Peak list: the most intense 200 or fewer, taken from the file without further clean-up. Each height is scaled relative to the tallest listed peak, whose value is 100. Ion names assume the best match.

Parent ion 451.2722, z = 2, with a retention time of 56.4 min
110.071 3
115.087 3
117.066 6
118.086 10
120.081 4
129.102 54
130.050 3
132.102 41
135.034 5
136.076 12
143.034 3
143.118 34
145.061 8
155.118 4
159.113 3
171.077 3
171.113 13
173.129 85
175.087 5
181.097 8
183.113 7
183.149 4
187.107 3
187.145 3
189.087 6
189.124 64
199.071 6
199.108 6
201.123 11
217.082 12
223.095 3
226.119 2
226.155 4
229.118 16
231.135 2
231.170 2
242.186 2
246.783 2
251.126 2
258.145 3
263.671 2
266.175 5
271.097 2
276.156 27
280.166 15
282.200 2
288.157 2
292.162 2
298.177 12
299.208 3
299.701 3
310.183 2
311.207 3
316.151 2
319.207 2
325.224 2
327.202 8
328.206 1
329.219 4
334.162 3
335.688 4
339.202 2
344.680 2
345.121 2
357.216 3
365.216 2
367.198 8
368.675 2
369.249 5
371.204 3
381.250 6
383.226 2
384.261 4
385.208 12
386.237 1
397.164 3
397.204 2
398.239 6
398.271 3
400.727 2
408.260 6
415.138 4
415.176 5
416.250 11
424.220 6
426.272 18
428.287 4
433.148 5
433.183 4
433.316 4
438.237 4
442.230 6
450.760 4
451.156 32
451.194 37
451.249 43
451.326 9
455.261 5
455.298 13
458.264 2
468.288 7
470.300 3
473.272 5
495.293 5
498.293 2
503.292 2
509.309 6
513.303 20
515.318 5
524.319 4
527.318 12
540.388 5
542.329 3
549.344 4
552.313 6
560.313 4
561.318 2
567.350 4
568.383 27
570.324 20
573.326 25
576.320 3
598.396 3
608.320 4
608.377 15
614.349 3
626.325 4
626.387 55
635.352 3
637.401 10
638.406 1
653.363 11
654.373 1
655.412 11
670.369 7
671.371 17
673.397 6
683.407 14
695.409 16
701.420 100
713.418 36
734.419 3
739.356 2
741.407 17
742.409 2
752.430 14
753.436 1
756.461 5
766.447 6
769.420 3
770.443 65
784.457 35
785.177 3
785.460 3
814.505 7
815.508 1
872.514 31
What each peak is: 117.066 (internal SG-28), 132.102 (y1), 145.061 (internal SG), 159.113 (internal VS-28), 171.113 (y2-18), 173.129 (a2), 181.097 (internal PT-18), 183.113 (b2-18), 187.107 (internal VS), 189.124 (y2), 199.108 (internal PT), 201.123 (b2), 226.155 (internal KP), 242.186 (internal LK), 258.145 (y3-18), 276.156 (y3), 280.166 (internal PTV-18), 288.157 (internal TVS), 298.177 (internal PTV), 311.207 (b3-18), 327.202 (internal KPT), 328.206 (internal KPT iso1), 329.219 (b3), 357.216 (b7^2), 385.208 (internal PTVS), 408.260 (b4-18), 426.272 (b4), 442.230 (internal PTVSG), 458.264 (y5-18), 509.309 (b5-18), 527.318 (b5), 573.326 (y6), 598.396 (a6), 608.377 (b6-18), 626.387 (b6), 683.407 (y7-18), 695.409 (b7-18), 701.420 (y7), 713.418 (b7), 752.430 (b8-18), 753.436 (b8-18 iso1), 770.443 (b8), 814.505 (y8), 815.508 (y8 iso1)
Proposed sequence: SLKPTVSGL (prob. 99%)
Modifications: none
Molecular formula: C40H72N10O13
Calculated monoisotopic mass: 900.5280 Da
Error: +2.0 ppm
Protein match: Cytochrome P450 2S1 (CYP2S1, Q96SQ9)
Organism: Homo sapiens
Observed mass: 900.530 Da
Order not fixed by the main ion series: none

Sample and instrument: Sample species: Homo sapiens. Conditions of this sample: material: primary tumor tissue (colon); clinical group: colorectal adenocarcinoma; extract: HLA class I peptides (W6/32 immunoprecipitation). Note that the peptides were measured with no protease digestion. For these measurements the instrument was Orbitrap Ascend.